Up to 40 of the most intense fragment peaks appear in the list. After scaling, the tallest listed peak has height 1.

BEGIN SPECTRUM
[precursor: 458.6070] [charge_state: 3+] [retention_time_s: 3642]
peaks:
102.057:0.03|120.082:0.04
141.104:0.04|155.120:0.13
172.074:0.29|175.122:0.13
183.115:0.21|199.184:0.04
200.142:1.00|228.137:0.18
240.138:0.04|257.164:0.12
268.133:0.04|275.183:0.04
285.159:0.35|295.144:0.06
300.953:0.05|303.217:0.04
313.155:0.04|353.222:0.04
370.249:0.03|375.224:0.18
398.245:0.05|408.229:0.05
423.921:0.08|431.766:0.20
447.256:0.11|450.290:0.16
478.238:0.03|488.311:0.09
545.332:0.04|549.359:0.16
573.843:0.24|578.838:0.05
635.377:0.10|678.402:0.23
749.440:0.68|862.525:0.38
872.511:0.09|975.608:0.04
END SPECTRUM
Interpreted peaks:
- 102.057: Imm-E
- 120.082: Imm-F
- 172.074: internal-GN
- 175.122: y1
- 200.142: a2
- 228.137: b2
- 257.164: a3
- 268.133: b3-NH3
- 275.183: y4++
- 285.159: b3
- 303.217: y2
- 375.224: y6++
- 398.245: internal-LGNI
- 431.766: y7++
- 450.290: y3
- 488.311: y8++
- 545.332: y9++
- 549.359: y4
- 573.843: y10++
- 678.402: y5
- 749.440: y6
- 862.525: y7
- 975.608: y8
Match: NLGNIIAEVFKR 99%
Modifications: none
Mass error: +12.0 ppm
Share of listed intensity explained: 80%
Cleavages seen: 10 of 11
Protein match: DNA-directed RNA polymerase subunit beta' (rpoC, A0A2R7ZTM7)
Taxon: Carnobacterium divergens
Residues whose order the peaks leave open: N1-L2

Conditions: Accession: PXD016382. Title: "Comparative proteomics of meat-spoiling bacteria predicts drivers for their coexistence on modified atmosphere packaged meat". Experimental condition: material: bacterial cells; medium: meat simulation medium; time: exponential growth phase. Protease used: trypsin. Spectra were recorded on Q Exactive HF-X using HCD fragmentation.